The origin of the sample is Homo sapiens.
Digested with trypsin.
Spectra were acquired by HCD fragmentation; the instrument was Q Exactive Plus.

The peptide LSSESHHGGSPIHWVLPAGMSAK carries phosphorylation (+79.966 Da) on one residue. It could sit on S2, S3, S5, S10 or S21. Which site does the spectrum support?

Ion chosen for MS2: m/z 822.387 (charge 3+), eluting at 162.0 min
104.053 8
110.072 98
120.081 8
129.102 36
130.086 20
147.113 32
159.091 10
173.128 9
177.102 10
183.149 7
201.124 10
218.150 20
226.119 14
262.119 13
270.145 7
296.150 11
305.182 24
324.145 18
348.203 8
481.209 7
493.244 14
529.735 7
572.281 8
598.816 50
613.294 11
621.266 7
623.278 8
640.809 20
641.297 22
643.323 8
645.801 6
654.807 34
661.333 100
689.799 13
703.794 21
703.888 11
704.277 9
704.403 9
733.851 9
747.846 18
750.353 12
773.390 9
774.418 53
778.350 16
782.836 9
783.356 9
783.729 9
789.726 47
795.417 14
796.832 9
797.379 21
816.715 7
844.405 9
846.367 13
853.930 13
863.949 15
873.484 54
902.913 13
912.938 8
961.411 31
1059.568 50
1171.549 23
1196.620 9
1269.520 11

The modification is on S10: LSSESHHGGS(+79.97)PIHWVLPAGMSAK. With the modification on S10 there is a fit to b6 at 641.297, b7 at 778.350 and y16++ at 844.405; with it on S5 there is not. Ion(s) b6 at 641.297, b7 at 778.350 and y16++ at 844.405: match for S10, no match for S3. When tested against b6 at 641.297, b7 at 778.350 and y16++ at 844.405, the placement at S10 holds and the placement at S2 does not.

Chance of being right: 99%
Peak annotations: imm. M 104.053 | imm. H 110.072 | y1-H2O 129.102 | y1-NH3 130.086 | y1 147.113 | imm. W 159.091 | a2 173.128 | b2 201.124 | y2 218.150 | internal PAG 226.119 | b3-H2O 270.145 | internal HW-CO 296.150 | y3 305.182 | internal HW 324.145 | internal PIH 348.203 | b10-H3PO4++ 481.209 | y5 493.244 | b11-H3PO4++ 529.735 | y11++ 598.816 | a6 613.294 | b6-H2O 623.278 | b6 641.297 | y7-H2O 643.323 | b13-H3PO4++ 654.807 | y7 661.333 | b13++ 703.794 | y13++ 703.888 | b14-H3PO4++ 747.846 | a7 750.353 | y8 774.418 | b7 778.350 | p-H3PO4+++ 789.726 | y16-H3PO4++ 795.417 | b14++ 796.832 | b15-H3PO4++ 797.379 | p-NH3+++ 816.715 | y16++ 844.405 | b15++ 846.367 | b16-H3PO4++ 853.930 | y17-H3PO4++ 863.949 | y9 873.484 | b16++ 902.913 | y17++ 912.938 | b10-H3PO4 961.411 | y10 1059.568 | b12-H3PO4 1171.549 | y11 1196.620 | b12 1269.520